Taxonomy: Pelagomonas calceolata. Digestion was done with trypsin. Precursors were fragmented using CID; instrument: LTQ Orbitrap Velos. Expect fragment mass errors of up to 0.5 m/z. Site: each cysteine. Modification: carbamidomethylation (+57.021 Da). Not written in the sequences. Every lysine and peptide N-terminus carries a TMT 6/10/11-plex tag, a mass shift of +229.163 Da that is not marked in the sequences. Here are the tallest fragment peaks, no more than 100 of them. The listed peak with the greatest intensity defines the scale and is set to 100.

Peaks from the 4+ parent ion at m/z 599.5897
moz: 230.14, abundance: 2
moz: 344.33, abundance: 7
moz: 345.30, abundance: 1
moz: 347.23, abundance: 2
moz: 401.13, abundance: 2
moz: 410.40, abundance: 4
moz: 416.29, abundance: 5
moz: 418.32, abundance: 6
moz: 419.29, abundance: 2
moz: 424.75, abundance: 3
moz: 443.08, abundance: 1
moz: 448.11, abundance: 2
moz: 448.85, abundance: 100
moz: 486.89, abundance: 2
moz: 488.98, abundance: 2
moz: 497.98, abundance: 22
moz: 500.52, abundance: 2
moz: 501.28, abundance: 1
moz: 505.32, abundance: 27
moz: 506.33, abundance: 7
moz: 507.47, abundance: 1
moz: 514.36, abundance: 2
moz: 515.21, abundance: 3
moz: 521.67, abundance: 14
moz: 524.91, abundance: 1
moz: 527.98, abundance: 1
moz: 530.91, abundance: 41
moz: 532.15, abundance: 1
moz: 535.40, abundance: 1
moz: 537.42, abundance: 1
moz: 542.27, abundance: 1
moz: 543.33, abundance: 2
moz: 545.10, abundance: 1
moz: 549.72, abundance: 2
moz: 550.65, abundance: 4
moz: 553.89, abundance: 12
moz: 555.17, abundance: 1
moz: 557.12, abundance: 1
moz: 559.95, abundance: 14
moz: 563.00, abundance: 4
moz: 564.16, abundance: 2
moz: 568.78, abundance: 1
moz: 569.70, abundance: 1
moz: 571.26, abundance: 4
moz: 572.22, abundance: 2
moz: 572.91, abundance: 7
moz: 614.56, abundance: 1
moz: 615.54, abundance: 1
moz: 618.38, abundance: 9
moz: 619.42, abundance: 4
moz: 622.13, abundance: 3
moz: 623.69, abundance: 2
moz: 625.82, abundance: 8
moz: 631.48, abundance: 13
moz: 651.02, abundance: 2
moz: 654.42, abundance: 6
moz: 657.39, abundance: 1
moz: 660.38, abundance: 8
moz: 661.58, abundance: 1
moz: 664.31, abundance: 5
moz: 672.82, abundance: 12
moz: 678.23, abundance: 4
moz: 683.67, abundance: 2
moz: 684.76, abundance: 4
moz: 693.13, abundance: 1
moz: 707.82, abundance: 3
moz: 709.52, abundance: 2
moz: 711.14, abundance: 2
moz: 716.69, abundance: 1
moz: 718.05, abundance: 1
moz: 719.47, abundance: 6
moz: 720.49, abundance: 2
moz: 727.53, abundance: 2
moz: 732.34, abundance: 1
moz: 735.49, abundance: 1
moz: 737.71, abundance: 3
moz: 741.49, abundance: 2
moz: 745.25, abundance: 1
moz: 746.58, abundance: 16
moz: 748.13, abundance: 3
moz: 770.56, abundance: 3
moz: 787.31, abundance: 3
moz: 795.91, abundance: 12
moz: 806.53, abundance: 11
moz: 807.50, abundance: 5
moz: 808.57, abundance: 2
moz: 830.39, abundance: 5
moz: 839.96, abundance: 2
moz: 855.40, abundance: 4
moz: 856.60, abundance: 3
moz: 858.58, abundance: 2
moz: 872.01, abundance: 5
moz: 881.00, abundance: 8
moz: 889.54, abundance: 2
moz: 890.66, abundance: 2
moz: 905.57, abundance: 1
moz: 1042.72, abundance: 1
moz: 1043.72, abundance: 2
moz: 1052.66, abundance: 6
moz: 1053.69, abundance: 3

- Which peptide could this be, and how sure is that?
  DRADKLADFVSTLSAATR - 0.99

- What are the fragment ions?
  344.33 b4^2, 418.32 y4, 419.29 y4+i, 448.85 b8^3, 497.98 b9^3, 505.32 y5, 506.33 y5+i, 530.91 b10^3, 559.95 b11^3, 618.38 y6, 619.42 y6+i, 631.48 b13^3, 672.82 b8^2, 719.47 y7, 720.49 y7+i, 795.91 b10^2, 806.53 y8, 807.50 y8+i, 1052.66 y10, 1053.69 y10+i

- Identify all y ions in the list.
  y4, y5, y6, y7, y8 and y10.

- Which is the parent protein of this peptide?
  Tryptophan synthase (PECAL_1P18000, A0A8J2S8L1), residues 301 to 318.

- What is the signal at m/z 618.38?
  The peak at m/z 618.38 is the ion y6, which here means the last 6 residues (LSAATR), charge 1+.

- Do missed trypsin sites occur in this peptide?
  Yes, 2; the enzyme did not cut after R2 and K5.